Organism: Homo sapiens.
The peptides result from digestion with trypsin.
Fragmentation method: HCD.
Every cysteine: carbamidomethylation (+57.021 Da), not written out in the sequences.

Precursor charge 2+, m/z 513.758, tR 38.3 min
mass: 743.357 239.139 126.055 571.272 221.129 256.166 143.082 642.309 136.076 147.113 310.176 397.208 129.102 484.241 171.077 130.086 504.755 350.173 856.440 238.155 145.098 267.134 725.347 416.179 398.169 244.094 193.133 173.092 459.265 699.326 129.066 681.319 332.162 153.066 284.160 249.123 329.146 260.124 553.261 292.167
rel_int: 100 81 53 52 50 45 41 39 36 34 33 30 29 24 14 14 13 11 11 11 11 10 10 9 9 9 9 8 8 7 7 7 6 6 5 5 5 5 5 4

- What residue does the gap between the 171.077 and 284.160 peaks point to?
  The distance between the peaks is 113.083, which fits the residue mass of leucine or isoleucine (L/I), 113.084.

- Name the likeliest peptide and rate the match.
  [Acetyl]-QITASSSYK, 0.99

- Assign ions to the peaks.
  743.357 (y7); 571.272 (y5); 256.166 (a2); 143.082 (a1); 642.309 (y6); 136.076 (immonium Y); 147.113 (y1); 310.176 (y2); 397.208 (y3); 129.102 (y1-H2O); 484.241 (y4); 171.077 (b1); 130.086 (y1-NH3); 504.755 (parent-H2O++); 856.440 (y8); 145.098 (int(TA-CO)); 267.134 (b2-NH3); 725.347 (y7-H2O); 173.092 (int(TA)); 699.326 (b7-H2O); 284.160 (b2); 260.124 (int(TAS)); 553.261 (y5-H2O); 292.167 (y2-H2O)